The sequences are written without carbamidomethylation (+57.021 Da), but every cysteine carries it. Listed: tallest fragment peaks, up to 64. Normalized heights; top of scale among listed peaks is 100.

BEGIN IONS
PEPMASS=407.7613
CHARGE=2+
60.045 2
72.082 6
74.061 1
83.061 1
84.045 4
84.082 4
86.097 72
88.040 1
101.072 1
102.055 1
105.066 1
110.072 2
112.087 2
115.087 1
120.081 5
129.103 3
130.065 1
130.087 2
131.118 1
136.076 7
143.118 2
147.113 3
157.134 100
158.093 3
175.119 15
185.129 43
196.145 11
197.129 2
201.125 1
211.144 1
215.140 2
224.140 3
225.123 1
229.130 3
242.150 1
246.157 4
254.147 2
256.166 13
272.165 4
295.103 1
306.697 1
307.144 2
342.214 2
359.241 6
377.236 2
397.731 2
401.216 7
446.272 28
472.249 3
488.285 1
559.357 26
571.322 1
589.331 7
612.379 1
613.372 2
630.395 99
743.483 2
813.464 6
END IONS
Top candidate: AIALSLAR
Confidence: 99%
Molecular formula: C36H67N11O10
Calculated mass: 813.5072 Da
Precursor mass error: +1.0 ppm
Matched intensity: 80%
Bond coverage: 7 of 7
Labelled peaks:
| m/z | ion |
|---|---|
| 157.134 | a2 |
| 630.395 | y6 |
| 86.097 | imm. L/I |
| 185.129 | b2 |
| 446.272 | y4 |
| 559.357 | y5 |
| 175.119 | y1 |
| 256.166 | b3 |
| 359.241 | y3 |
| 246.157 | y2 |
| 229.130 | y2-NH3 |
| 158.093 | y1-NH3 |
| 60.045 | imm. S |
| 112.087 | imm. R-NH3 |
| 613.372 | y6-NH3 |
| 743.483 | y7 |
| 342.214 | y3-NH3 |
| 306.697 | y6-H2O 2+ |
| 612.379 | y6-H2O |
| 201.125 | int LS |

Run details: Source organism: Enterobacter cloacae. Recorded for this sample: strain: ATCC 23355; material: cell lysate; extract: streptavidin enrichment of click-labelled proteins. Proteins were cut into peptides with trypsin. Acquisition instrument: Q Exactive Plus. Fragments with a clear isotope pattern were recalculated as singly charged ions.